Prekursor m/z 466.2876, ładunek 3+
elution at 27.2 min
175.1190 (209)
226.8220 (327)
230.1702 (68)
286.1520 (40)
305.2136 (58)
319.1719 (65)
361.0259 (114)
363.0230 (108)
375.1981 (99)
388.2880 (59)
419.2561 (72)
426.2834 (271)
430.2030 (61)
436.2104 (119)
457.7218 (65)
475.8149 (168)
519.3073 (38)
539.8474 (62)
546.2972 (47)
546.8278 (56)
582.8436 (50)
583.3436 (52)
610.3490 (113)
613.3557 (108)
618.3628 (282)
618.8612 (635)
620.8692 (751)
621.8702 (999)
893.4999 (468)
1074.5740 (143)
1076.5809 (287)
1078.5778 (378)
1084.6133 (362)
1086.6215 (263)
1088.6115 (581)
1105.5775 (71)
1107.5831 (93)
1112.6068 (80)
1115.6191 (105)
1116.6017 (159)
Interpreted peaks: 175.1190 -> y1 | 305.2136 -> intact tag | 319.1719 -> y3 | 419.2561 -> b1 | 426.2834 -> b2^2+ | 430.2030 -> y4-NH3 | 475.8149 -> b3^2+ | 539.8474 -> b4^2+ | 546.2972 -> y5
Ranked matches:
  (tmtpro)-NK(tmtpro)VQGSR (90%)
Modifications: a TMTpro tag on the N-terminus and a TMTpro tag on K2; Monoisotopic mass: 1395.8443 Da; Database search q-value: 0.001; From protein: Nitrogen fixation specific regulatory protein NifA (nifA, Q6MRD2); Species: Bdellovibrio bacteriovorus; Measured neutral mass: 1395.841 Da; Order taken from the database: G5-S6

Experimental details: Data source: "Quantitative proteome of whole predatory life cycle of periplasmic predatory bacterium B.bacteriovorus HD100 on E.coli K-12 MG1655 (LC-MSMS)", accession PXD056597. The sample was sourced from Bdellovibrio bacteriovorus HD100. Conditions of this sample: strain: HD100 and K-12 MG1655; material: cell pellet; genotype: wild type; medium: Ca/HEPES buffer. Proteolytic enzyme: trypsin. Tandem mass spectra were obtained on Orbitrap Fusion Lumos.